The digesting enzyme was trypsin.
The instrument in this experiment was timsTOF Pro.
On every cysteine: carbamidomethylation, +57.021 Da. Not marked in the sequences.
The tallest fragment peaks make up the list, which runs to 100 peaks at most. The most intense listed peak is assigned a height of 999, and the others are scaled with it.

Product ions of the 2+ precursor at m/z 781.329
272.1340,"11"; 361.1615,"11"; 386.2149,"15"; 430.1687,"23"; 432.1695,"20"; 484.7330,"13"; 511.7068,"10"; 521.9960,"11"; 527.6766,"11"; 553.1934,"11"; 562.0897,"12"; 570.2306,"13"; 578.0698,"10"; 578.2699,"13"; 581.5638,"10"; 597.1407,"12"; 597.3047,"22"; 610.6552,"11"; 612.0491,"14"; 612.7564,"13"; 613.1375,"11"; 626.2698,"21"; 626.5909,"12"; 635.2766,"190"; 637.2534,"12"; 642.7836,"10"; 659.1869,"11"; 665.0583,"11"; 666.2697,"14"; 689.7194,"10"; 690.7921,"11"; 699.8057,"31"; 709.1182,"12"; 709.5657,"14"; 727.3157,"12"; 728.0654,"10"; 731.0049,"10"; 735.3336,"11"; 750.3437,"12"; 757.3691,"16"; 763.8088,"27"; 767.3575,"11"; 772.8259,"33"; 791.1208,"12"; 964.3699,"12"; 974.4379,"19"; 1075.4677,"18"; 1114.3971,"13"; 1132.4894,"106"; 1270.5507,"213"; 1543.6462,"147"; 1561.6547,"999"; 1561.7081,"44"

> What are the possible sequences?
1. YEHGTGCWQGPNR 99%

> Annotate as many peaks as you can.
y2-NH3 (272.1340), y3 (386.2149), b3 (430.1687), b5-H2O (570.2306), y11-H2O++ (626.2698), y11++ (635.2766), b11++ (637.2534), y12-H2O++ (690.7921), y6 (757.3691), y9 (1075.4677), y10 (1132.4894), precursor (1561.6547)

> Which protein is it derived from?
Glucosidase 2 subunit beta (LOC113049624, A0A6P6K7R3, Carassius auratus), residues 467 to 479 (not unique: other genes encoding it, 19).